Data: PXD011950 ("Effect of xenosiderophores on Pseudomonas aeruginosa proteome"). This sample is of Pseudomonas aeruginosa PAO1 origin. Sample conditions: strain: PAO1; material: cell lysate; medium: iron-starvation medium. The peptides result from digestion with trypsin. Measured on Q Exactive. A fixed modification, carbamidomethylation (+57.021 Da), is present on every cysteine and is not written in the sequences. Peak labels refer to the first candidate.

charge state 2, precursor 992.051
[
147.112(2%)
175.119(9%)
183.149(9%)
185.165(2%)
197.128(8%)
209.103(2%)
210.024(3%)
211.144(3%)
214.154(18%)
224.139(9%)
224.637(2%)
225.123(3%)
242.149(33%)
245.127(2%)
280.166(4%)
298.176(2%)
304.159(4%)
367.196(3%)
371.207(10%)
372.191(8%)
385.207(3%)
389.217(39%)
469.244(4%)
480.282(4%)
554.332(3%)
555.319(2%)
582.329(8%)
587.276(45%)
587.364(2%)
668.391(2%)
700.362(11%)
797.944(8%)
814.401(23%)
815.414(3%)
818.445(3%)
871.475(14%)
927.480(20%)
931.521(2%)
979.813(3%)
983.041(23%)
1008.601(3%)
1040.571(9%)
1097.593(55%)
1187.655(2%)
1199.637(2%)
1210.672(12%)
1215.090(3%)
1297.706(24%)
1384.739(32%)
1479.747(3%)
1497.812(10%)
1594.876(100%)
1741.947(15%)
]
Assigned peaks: y15 at 1594.876; y10 at 1097.593; y5 at 587.276; b3 at 389.217; b2 at 242.149; y13 at 1384.739; y12 at 1297.706; precursor-H2O^2 at 983.041; y7 at 814.401; y8 at 927.480; a2 at 214.154; y16 at 1741.947; y16^2 at 871.475; y11 at 1210.672; y6 at 700.362; y14 at 1497.812; b3-H2O at 371.207; internal PL-CO at 183.149; y9 at 1040.571; b2-H2O at 224.139; y1 at 175.119; y15^2 at 797.944; b5-NH3 at 582.329; b3-NH3 at 372.191; internal PLS-H2O at 280.166; y2 at 304.159; b4-NH3 at 469.244; internal PL at 211.144; b2-NH3 at 225.123; internal PLSS at 385.207; internal PLS at 298.176; internal FP at 245.127
Candidate peptides: {"QLFPLSSIGLLNLPGEER": "very high, 99%"}
Chemical formula: C90H147N23O27 | Explained intensity: 91% | Cleavages seen: 14 of 17 | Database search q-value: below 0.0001 | Taxon: Pseudomonas aeruginosa | Stretches of unproven order: Q1-L2, P14-E16